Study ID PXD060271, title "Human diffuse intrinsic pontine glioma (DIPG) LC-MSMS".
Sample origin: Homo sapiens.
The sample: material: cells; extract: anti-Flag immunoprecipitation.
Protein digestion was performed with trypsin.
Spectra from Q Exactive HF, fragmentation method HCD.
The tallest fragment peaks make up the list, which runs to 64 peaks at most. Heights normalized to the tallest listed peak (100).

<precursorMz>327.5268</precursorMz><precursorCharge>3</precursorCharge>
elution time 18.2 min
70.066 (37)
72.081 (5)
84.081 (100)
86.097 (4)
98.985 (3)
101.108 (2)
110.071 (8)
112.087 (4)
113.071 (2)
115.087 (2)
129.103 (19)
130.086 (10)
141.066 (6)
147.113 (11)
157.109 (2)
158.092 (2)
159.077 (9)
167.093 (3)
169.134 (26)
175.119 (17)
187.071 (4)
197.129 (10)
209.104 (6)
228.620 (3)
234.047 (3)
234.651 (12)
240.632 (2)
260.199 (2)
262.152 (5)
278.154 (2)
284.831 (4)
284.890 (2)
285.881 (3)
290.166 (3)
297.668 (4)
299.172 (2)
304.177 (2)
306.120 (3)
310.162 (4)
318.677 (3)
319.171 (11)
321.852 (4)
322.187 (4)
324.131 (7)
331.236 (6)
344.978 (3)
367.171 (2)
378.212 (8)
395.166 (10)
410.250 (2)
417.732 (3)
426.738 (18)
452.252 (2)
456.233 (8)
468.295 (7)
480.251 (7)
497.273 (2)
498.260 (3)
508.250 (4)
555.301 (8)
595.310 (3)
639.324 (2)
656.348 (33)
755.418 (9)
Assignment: KPVTVH[Carbamidomethyl]SR (75%); something else (25%)
Peak assignments:
Imm-P	70.066
Imm-V	72.081
Imm-K-NH3	84.081
a1	101.108
Imm-H	110.071
Imm-R-NH3	112.087
y1-H2O	157.109
y1-NH3	158.092
y1	175.119
y3++	228.620
y2	262.152
y4++	278.154
prec-NH3+++	321.852
prec-NH3+++ M+1	322.187
y6++	378.212
y7-H2O++	417.732
y7++	426.738
y3	456.233
y4	555.301
y5-NH3	639.324
y5	656.348
y6	755.418